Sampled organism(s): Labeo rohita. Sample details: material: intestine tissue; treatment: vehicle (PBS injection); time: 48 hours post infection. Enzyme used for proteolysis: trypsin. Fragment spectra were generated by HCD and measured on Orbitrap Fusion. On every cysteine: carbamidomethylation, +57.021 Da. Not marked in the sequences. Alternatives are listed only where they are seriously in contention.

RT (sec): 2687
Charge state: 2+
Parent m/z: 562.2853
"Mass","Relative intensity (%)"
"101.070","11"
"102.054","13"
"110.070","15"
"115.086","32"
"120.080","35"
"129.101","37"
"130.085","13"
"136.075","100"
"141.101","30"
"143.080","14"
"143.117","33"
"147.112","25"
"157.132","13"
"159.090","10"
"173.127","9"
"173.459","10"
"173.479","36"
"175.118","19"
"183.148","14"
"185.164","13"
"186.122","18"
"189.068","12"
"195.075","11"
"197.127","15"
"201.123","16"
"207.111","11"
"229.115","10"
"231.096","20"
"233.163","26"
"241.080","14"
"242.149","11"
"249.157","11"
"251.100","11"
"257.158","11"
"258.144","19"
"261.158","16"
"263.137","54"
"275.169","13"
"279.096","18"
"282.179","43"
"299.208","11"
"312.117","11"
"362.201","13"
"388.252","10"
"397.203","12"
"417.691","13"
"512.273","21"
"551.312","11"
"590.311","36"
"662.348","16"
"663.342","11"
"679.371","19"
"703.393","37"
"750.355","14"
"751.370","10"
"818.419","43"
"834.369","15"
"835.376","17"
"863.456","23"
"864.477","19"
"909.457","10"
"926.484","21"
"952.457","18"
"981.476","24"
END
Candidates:
1. AAYDIEVNTK, 99%
Modified residues: none | Chemical formula: C49H78N12O18 | Calculated monoisotopic mass: 1122.5557 Da | Error: +0.3 ppm | Bonds covered: 6 of 9 | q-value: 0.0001 | Order not fixed by the main ion series: E6-V7, N8-T9
Marked peaks: 136.075 imm Y; 818.419 y7; 129.101 y1-H2O; 703.393 y6; 590.311 y5; 115.086 a2; 147.112 y1; 981.476 y8; 143.080 b2; 102.054 imm E; 130.085 y1-NH3; 362.201 y3